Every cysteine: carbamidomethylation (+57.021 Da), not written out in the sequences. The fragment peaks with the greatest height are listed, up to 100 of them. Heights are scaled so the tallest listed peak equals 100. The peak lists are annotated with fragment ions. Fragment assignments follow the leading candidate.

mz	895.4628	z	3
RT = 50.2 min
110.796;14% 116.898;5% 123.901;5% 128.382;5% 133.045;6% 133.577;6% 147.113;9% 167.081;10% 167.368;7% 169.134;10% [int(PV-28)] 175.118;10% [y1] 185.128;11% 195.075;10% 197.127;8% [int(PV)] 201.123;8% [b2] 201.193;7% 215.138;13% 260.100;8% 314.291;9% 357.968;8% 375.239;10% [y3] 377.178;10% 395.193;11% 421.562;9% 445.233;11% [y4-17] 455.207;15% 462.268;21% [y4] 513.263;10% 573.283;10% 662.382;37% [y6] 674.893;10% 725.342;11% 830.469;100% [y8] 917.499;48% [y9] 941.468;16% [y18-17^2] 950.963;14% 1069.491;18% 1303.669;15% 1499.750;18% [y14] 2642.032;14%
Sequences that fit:
* VTTEIQLPSQSPVEEQSPASLSSLR via the M+1 peak | 90%
Formula: C114H191N31O43
Bond coverage: 8 of 24
Measured neutral mass: 2683.367 Da (M+1 peak)

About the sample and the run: The biological material was derived from Homo sapiens. The digest was prepared with trypsin. Fragmentation was carried out by HCD.